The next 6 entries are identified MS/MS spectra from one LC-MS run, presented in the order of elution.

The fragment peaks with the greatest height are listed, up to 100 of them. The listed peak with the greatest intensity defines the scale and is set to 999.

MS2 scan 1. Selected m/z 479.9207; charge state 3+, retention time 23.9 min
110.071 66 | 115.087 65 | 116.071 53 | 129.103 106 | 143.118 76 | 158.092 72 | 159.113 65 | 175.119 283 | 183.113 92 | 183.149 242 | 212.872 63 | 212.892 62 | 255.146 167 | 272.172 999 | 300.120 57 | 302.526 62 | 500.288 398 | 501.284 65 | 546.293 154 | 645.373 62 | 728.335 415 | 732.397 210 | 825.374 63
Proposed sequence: SGQRPSDPIVEPR
Posterior probability: 90%
Competing matches: none in contention
Precursor mass error: +2.1 ppm
Order not shown by the fragments: S1-D7, V10-E11
Peak labels: 272.172 (y2), 728.335 (b7), 500.288 (y4), 175.119 (y1), 255.146 (y2-NH3), 158.092 (y1-NH3), 825.374 (b8), 300.120 (internal PSD)

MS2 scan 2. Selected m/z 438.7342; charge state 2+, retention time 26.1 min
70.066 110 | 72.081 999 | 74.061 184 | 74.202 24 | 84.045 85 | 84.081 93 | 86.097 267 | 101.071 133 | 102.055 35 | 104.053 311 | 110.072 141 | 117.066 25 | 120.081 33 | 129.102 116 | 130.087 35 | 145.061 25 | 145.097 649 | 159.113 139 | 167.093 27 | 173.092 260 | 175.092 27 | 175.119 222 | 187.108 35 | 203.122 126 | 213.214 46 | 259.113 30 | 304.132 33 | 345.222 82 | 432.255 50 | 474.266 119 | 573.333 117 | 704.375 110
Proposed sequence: TAMVEAVR
Posterior probability: 99%
Competing matches: none in contention
Precursor mass error: +0.4 ppm
Order not shown by the fragments: T1-A2, A6-V7
Peak labels: 72.081 (V immonium), 145.097 (a2), 104.053 (M immonium), 173.092 (b2), 175.119 (y1), 74.061 (a1), 474.266 (y4), 573.333 (y5), 704.375 (y6), 84.045 (E-H2O immonium), 345.222 (y3), 102.055 (E immonium), 304.132 (b3)

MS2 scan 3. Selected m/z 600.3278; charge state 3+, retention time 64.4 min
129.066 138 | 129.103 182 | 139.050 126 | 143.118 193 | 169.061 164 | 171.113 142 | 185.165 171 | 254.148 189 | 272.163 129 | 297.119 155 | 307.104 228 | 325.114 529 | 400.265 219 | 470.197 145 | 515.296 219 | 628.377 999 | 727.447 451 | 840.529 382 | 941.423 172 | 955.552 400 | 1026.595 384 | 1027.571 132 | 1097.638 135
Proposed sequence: QGSSAGLTAADLVLDRPK
Posterior probability: 90%
Competing matches: none in contention
Precursor mass error: +1.7 ppm
Order not shown by the fragments: Q1-T8, R16-K18
Peak labels: 628.377 (y5), 727.447 (y6), 955.552 (y8), 1026.595 (y9), 840.529 (y7), 515.296 (y4), 400.265 (y3), 143.118 (internal GL-CO), 129.103 (y1-H2O), 941.423 (b11-H2O), 169.061 (b2-NH3), 470.197 (b6-H2O), 171.113 (internal GL), 129.066 (internal AG), 1097.638 (y10)

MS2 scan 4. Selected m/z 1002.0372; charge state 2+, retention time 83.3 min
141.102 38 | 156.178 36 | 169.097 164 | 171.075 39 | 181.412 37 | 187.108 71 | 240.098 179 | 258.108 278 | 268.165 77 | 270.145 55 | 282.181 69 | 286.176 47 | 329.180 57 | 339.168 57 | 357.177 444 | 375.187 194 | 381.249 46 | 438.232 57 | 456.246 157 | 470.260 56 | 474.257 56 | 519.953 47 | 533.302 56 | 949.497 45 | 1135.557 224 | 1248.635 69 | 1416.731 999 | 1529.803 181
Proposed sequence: STSVVLPALGESVTEGTVTR
Posterior probability: 90%
Competing matches: none in contention
Precursor mass error: +0.8 ppm
Order not shown by the fragments: S1-V4, P7-A8, G10-E11, S12-E15, G16-R20
Peak labels: 1416.731 (y14), 357.177 (b4-H2O), 258.108 (b3-H2O), 1135.557 (y11), 375.187 (b4), 1529.803 (y15), 169.097 (internal PA), 456.246 (b5-H2O), 268.165 (internal SVV-H2O), 187.108 (internal SV), 282.181 (internal LPA), 1248.635 (y12), 474.257 (b5), 533.302 (y5), 286.176 (internal SVV), 381.249 (internal VLPA), 949.497 (y9), 171.075 (b2-H2O), 141.102 (internal PA-CO)

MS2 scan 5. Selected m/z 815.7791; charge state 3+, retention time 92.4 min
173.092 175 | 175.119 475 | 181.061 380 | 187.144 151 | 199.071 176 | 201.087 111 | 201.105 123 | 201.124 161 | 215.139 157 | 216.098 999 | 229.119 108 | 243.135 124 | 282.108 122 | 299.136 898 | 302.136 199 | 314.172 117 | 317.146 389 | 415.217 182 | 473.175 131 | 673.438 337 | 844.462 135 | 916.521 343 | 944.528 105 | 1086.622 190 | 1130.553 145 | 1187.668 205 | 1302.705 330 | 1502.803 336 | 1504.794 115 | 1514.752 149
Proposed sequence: SQTITAELVSLDTGLGADKSAVIR
Posterior probability: 90%
Competing matches: none in contention
Precursor mass error: +1.3 ppm
Order not shown by the fragments: S1-Q2, I4-V9, S10-L11, G14-L15, G16-D18, K19-I23
Peak labels: 216.098 (b2), 299.136 (b3-H2O), 175.119 (y1), 317.146 (b3), 916.521 (y9), 673.438 (y6), 1502.803 (y15), 1302.705 (y13), 1187.668 (y12), 302.136 (internal TAE), 1086.622 (y11), 415.217 (internal ITAE), 199.071 (b2-NH3), 173.092 (internal TA), 201.124 (internal SL), 215.139 (internal TI), 187.144 (internal TI-CO), 243.135 (internal EL), 314.172 (internal AEL), 201.087 (internal AE), 229.119 (internal LD)

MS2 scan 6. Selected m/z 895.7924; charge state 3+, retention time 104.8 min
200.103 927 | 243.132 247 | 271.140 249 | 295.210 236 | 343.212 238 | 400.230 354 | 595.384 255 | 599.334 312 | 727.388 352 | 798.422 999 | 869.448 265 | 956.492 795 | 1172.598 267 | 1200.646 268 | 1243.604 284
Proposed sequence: AQAVVDRFLAELEASESAAQAQGPRA
Posterior probability: 90%
Competing matches: none in contention
Precursor mass error: +1.3 ppm
Order not shown by the fragments: A1-Q2, V4-E11, L12-E13, A14-E16, A21-Q22, P24-A26
Peak labels: 798.422 (y8), 200.103 (b2), 956.492 (y10), 400.230 (y4), 727.388 (y7), 599.334 (y6), 1243.604 (y13), 1200.646 (b11), 869.448 (y9), 271.140 (b3), 243.132 (internal EL), 343.212 (y3)

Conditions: Sample species: Microbacterium sp. LEw-1055. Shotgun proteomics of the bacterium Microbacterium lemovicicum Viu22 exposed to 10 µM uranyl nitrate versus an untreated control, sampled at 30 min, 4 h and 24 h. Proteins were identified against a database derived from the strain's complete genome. The sample: strain: Viu22. Proteins were cut into peptides with trypsin. Recorded on Q Exactive HF.